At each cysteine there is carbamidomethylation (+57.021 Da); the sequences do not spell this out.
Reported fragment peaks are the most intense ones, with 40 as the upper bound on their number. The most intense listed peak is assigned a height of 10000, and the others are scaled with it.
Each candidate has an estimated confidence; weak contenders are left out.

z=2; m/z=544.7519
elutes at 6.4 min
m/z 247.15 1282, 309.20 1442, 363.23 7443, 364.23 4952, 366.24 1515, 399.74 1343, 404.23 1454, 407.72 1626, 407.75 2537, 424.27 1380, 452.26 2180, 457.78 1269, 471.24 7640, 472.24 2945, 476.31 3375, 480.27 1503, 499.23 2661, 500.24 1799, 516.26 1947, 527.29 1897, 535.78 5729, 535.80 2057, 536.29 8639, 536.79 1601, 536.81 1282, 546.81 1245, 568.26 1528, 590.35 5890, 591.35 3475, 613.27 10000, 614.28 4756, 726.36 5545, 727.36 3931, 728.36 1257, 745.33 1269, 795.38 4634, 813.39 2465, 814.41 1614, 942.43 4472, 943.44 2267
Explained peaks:
363.23 → y3
476.31 → y4
590.35 → y5
727.36 → y6
814.41 → y7
499.23 → b4
613.27 → b5
726.36 → b6
813.39 → b7
942.43 → b8
795.38 → b7-H2O
247.15 → a2
535.78 → precursor-H2O^2+
614.28 → b5 13C
728.36 → y6 13C
943.44 → b8 13C
Suggested sequence: [Gln->pyro-Glu]-QYSHNLSEK [0.99]
Bonds covered: 7 of 8
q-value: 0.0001
From protein: Vacuolar protein sorting-associated protein 30 (VPS30, Q02948)
Protein positions: 229-237
Species: Saccharomyces cerevisiae
Stretches of unproven order: Q1-Y2

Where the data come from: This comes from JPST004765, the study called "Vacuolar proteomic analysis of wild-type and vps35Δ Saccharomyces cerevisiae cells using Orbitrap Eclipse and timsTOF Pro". Sample: Saccharomyces cerevisiae. Sample conditions: strain: BY4741; material: isolated vacuoles; genotype: vps35 deletion; time: stationary phase. For digestion, trypsin was used. Expect fragment mass errors of up to 0.5 m/z.